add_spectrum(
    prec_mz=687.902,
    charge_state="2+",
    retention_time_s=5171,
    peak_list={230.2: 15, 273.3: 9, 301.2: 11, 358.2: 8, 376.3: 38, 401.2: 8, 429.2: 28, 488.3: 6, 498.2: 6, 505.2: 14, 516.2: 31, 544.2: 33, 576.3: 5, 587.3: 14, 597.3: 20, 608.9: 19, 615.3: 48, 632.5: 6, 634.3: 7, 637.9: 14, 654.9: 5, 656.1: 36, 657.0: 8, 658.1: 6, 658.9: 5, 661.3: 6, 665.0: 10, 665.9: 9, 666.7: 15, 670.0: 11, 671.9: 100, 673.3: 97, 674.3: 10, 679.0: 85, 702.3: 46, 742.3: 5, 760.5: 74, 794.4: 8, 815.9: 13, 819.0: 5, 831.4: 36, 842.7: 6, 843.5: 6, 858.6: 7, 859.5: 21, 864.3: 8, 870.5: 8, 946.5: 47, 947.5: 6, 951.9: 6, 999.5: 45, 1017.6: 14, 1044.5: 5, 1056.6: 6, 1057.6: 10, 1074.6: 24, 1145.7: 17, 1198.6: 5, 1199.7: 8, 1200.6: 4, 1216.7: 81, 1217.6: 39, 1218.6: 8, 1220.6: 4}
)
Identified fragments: 376.3 y1 +K[+229.1629] | 505.2 y2 +E | 576.3 y3 +A | 673.3 y4 +P | 760.5 y5 +S | 859.5 y6 +V | 946.5 y7 +S | 1074.6 y8 +Q | 301.2 b1 +[+229.1629]-A | 429.2 b2 +Q | 516.2 b3 +S | 615.3 b4 +V | 702.3 b5 +S | 870.5 b7 +PA | 999.5 b8 +E | 358.2 y1-H2O | 1056.6 y8-H2O | 1057.6 y8-NH3 | 498.2 b3-H2O | 597.3 b4-H2O | 273.3 a1 | 401.2 a2 | 679.0 prec-H2O 2+ | 674.3 y4 isotope | 947.5 y7 isotope
Leading candidate: [+229.1629]-AQSVSPAEK[+229.1629] (very strong, 99%)
PTMs: a TMT 6/10/11-plex tag on the N-terminus and a TMT 6/10/11-plex tag on K9 | Calculated monoisotopic mass: 1373.7920 Da | Cleavages seen: 8 of 8 | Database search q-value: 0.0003 | Protein match: Fascin (Fscn1, P85845) | Location: 123-131 | Observed mass: 1373.789 Da | Specificity: one end was not made by the enzyme

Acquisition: Derived from Rattus norvegicus. Experimental condition: strain: Han Wistar (RjHan:WI); time: 12 weeks on diet; diet: CDAA and CSAA animals mixed in one TMT plex. Protease: trypsin. Fragmentation was carried out by CID, with Orbitrap Fusion Lumos as the instrument. Fragments were measured at unit resolution, so match them within 0.5 m/z.